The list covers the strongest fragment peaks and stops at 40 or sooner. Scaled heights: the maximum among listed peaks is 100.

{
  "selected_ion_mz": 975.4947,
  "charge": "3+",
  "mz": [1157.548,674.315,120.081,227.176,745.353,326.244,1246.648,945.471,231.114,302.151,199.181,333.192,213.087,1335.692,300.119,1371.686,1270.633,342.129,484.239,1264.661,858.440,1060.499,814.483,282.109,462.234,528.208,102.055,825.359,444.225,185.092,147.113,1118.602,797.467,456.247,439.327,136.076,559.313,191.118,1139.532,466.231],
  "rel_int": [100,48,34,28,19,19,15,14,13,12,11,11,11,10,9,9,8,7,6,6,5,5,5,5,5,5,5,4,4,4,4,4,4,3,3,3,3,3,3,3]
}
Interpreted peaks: 147.113 y1 +K, 333.192 y2 +W, 462.234 y3 +E, 674.315 y5 +PD, 745.353 y6 +A, 858.440 y7 +L, 945.471 y8 +S, 1060.499 y9 +D, 1157.548 y10 +P, 1270.633 y11 +L, 1371.686 y12 +T, 227.176 b2 +LL, 326.244 b3 +V, 439.327 b4 +I, 814.483 b7 +NNF, 1264.661 b11, 1335.692 b12 +A, 444.225 y3-H2O, 1139.532 y10-H2O, 1246.648 b11-H2O, 199.181 a2, 185.092 int PD-CO, 213.087 int PD, 282.109 int PDS-H2O, 300.119 int PDS, 342.129 int PDE, 484.239 int PDSLA, 528.208 int PDEW, 102.055 Imm-E, 120.081 Imm-F, 136.076 Imm-Y
Proposed peptides:
1. LLVINNFYGTEAAFTLPDSLAPDEWK: 0.99
Theoretical neutral mass: 2923.4644 Da
Explained intensity: 90%
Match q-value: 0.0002
Source protein: Trehalose-6-phosphate hydrolase (treA, P39795)
Protein positions: 503-528
Taxon: Bacillus subtilis
Order not fixed by the main ion series: N5-F7, Y8-E11, A13-F14, P22-D23

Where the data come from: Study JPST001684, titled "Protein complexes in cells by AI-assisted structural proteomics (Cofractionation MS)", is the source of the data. In terms of species, the sample is from Bacillus subtilis subsp. subtilis str. 168. Conditions of this sample: strain: 168. The digesting enzyme was trypsin. Mass spectrometer: Q Exactive.